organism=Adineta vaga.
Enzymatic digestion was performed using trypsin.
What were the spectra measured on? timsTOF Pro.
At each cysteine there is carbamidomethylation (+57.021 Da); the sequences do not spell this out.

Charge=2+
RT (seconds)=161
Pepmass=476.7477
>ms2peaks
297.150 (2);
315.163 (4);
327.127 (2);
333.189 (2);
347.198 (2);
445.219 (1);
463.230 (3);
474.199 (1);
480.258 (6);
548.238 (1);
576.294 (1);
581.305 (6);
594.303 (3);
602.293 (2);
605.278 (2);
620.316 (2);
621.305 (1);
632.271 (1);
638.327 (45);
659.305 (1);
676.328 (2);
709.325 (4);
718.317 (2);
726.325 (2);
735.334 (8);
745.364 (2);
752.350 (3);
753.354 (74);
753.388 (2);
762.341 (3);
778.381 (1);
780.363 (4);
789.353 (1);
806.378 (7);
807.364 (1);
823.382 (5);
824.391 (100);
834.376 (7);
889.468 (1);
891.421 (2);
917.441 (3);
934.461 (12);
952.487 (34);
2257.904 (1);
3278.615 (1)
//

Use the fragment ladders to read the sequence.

A precursor at m/z 476.7477 with charge 2+ means a neutral mass of 951.481 Da.

y series, read from the C-terminus, beginning at water plus a proton (19.018):
y ion 333.189: +314.171 = possibly K + W
y ion 480.258: +147.069 = F
y ion 581.305: +101.047 = T
y ion 638.327: +57.022 = G
y ion 753.354: +115.027 = D
y ion 824.391: +71.037 = A
Between the last y ion and the whole peptide (MH+): 128.10 = K

Together the steps give KADGTF(314.171 Da), with each open stretch written as its mass.

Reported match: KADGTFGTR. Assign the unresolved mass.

GTR weighs 314.170, for the gap of 314.171.
Peptide mass: 951.477 Da (calculated).

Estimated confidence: 99%
Peak labels: 333.189 y3+, 480.258 y4+, 581.305 y5+, 638.327 y6+, 753.354 y7+, 824.391 y8+, 778.381 b8+, 463.230 y4-NH3+, 621.305 y6-NH3+, 806.378 y8-H2O+, 807.364 y8-NH3+, 602.293 b6-H2O+, 952.487 prec+